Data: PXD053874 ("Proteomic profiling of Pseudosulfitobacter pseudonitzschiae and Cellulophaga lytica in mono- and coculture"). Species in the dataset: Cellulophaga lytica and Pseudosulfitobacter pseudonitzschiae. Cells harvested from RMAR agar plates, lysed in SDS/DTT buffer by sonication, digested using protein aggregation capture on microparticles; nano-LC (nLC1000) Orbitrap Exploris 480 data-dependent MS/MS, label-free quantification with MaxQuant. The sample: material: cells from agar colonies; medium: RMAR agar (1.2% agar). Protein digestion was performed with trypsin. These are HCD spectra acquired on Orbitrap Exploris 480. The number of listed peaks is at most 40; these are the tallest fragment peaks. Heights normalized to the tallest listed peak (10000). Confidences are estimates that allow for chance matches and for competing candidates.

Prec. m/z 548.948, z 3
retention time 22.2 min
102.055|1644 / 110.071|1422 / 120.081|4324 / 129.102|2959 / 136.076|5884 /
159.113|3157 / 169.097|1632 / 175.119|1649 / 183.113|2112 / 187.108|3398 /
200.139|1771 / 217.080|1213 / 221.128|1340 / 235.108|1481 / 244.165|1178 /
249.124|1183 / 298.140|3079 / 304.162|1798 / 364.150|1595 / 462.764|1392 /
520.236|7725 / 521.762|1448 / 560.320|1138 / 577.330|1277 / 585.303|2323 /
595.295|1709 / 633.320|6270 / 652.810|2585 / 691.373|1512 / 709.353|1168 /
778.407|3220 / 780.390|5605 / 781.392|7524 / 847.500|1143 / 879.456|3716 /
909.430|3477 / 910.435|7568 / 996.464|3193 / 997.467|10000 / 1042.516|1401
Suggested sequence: QVIDFYTSNSTNKK
Match confidence: 99%
PTMs: none | Molecular formula: C72H113N19O25 | Monoisotopic mass: 1643.8155 Da | Explained intensity: 30% | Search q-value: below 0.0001 | Protein's organism: Cellulophaga lytica | Observed mass: 1643.822 Da
Peak annotations: 120.08 (imm F) | 129.10 (y1-H2O+) | 136.08 (imm Y) | 200.14 (a2+) | 521.76 (y9++) | 577.33 (y5+) | 585.30 (b5-H2O+) | 595.30 (y10++) | 652.81 (y11++) | 691.37 (y6+) | 709.35 (y12++) | 778.41 (y7+) | 879.46 (y8+) | 1042.52 (y9+)
Probable co-eluting peptide: VSEFLSEER, 2+, precursor 548.27. Ions: 175.12 (y1+) | 187.11 (b2+) | 304.16 (y2+) | 520.24 (y4+) | 633.32 (y5+) | 780.39 (y6+) | 909.43 (y7+) | 996.46 (y8+)